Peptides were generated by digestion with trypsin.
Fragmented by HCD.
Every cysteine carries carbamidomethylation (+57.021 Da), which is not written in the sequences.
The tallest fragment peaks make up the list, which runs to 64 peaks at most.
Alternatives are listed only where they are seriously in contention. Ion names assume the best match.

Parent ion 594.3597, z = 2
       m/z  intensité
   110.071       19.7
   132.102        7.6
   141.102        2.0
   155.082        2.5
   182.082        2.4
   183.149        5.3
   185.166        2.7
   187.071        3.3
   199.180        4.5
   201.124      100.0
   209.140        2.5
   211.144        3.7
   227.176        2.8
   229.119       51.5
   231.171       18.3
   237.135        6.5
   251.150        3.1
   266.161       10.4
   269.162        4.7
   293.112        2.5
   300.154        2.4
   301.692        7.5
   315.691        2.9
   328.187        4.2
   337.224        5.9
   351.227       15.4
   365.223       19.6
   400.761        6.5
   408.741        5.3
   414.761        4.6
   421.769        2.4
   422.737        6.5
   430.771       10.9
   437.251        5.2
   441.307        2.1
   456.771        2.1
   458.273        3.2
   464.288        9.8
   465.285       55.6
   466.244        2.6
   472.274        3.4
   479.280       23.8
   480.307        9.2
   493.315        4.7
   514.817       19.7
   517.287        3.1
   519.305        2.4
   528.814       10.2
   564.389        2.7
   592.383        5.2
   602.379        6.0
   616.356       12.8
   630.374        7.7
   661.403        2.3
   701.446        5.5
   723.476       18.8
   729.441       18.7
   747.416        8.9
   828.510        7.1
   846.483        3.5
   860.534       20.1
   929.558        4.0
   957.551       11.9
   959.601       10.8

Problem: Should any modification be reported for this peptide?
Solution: No modifications to list.

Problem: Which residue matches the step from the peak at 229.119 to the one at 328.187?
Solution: The gap comes to 99.068. The residue that fits is valine (V), residue mass 99.068.

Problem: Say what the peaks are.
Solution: a_2 at 201.124, b_2 at 229.119, b_9++ at 479.280, y_8 at 860.534, imm. H at 110.071, y_7 at 723.476, y_2 at 231.171, b_9 at 957.551, y_8++ at 430.771, y_9 at 959.601, int HK at 266.161, b_10++ at 528.814, int PGPIV at 464.288, y_9++ at 480.307, b_7 at 747.416, y_1 at 132.102, b_8++ at 422.737, int VH at 237.135, int PI-CO at 183.149, b_3 at 328.187, a_9 at 929.558, int PI at 211.144, int VH-CO at 209.140, int PG at 155.082, y_4 at 441.307

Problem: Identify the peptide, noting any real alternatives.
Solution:
1. DIVHKPGPIVL (prob. 0.99)